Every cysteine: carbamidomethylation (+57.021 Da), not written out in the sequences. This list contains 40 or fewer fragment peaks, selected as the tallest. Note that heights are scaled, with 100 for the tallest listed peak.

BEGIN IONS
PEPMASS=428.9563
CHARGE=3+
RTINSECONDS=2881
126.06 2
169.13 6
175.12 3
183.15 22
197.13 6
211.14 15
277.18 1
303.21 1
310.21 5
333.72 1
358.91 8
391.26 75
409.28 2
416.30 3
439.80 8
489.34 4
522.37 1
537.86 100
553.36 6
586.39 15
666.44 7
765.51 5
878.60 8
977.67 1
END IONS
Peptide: LPPVLVLHLKR
Confidence: firm, 99%
Chemical formula: C62H109N17O12; Precursor error: +2.3 ppm; Bonds covered: 10 of 10; From protein: Ubiquitin carboxyl-terminal hydrolase 10 (USP10, Q14694); Location: 678-688; Protein's organism: Homo sapiens; Neutral mass: 1283.847 Da; Order not shown by the fragments: none
Peaks accounted for: 169.13: internal PV-CO, 175.12: y(1), 183.15: a(2), 197.13: internal PV, 211.14: b(2), 277.18: y(4)++, 303.21: y(2), 310.21: internal PVL, 333.72: y(5)++, 358.91: y(9)+++, 391.26: y(10)+++, 409.28: internal PVLV, 416.30: y(3), 439.80: y(7)++, 489.34: y(8)++, 522.37: internal PVLVL, 537.86: y(9)++, 553.36: y(4), 586.39: y(10)++, 666.44: y(5), 765.51: y(6), 878.60: y(7), 977.67: y(8)

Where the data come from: The specimen is from Homo sapiens. The protease here was trypsin. Precursors were fragmented using HCD.